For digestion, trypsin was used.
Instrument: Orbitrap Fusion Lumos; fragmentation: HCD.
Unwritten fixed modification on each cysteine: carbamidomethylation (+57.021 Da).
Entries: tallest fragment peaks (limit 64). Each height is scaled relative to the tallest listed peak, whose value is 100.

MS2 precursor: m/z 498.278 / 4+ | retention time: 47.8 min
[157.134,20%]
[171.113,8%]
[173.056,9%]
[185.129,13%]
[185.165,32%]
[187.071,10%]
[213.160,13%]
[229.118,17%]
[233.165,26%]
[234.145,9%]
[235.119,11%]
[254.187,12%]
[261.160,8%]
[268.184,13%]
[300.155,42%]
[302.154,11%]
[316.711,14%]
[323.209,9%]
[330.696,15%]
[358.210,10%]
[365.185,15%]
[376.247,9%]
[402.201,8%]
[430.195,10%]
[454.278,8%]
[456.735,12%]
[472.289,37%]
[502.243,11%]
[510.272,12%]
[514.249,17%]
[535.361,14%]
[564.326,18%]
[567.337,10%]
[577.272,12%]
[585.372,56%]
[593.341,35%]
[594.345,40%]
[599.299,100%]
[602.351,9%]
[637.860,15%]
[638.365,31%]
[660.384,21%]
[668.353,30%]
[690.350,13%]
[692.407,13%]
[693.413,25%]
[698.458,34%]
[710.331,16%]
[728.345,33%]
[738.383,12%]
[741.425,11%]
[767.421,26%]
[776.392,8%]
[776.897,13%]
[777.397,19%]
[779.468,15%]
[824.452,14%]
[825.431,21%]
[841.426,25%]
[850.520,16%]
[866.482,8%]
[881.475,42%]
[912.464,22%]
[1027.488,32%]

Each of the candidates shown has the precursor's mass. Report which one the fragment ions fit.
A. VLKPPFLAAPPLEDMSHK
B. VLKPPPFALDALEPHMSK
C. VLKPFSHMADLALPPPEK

Chosen: B (VLKPPPFALDALEPHMSK). For the b and y ions, the match counts are 7 for A, 18 for B and 4 for C.

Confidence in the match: very strong
Fragment annotation: y2 234.145, y3 365.185, y4 502.243, y5 599.299, y5++ 300.155, y6 728.345, y7 841.426, y8 912.464, y8++ 456.735, y9 1027.488, y9++ 514.249, y14++ 776.897, y15++ 825.431, b2 213.160, b5 535.361, b5++ 268.184, b6++ 316.711, b8 850.520, y6-H2O 710.331, a2 185.165, int(KPP) 323.209, int(PPPFA) 510.272, y14++ iso1 777.397